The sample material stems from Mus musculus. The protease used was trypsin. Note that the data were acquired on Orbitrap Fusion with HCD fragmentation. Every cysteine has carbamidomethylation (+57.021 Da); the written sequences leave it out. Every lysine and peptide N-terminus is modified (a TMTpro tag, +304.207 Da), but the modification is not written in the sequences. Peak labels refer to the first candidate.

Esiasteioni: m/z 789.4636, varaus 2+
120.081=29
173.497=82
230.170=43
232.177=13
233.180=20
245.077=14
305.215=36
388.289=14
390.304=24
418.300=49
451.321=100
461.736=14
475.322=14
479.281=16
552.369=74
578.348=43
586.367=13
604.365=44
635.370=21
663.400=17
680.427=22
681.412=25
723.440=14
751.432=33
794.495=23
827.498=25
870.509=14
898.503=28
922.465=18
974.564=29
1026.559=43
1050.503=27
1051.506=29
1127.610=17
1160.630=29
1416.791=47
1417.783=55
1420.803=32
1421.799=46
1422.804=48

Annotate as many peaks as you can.
  451.32 y_1 +K
  552.37 y_2 +T
  680.43 y_3 +Q
  827.50 y_4 +F
  974.56 y_5 +F
  1160.63 y_7 +GE
  418.30 b_1 +L
  475.32 b_2 +G
  604.37 b_3 +E
  751.43 b_4 +F
  898.50 b_5 +F
  1026.56 b_6 +Q
  1127.61 b_7 +T
  663.40 y_3-NH3
  390.30 a_1
  723.44 a_4
  870.51 a_5
  120.08 imm(F)
  305.22 tag ion

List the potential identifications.
LGEFFQTK (confidence 0.99)
Further peaks fit a co-eluting peptide: SSVGGNDELSATFLETK [z=3] - b_2 479.28, b_3 578.35, b_4 635.37, y_3 681.41, y_4 794.50, b_8 1050.50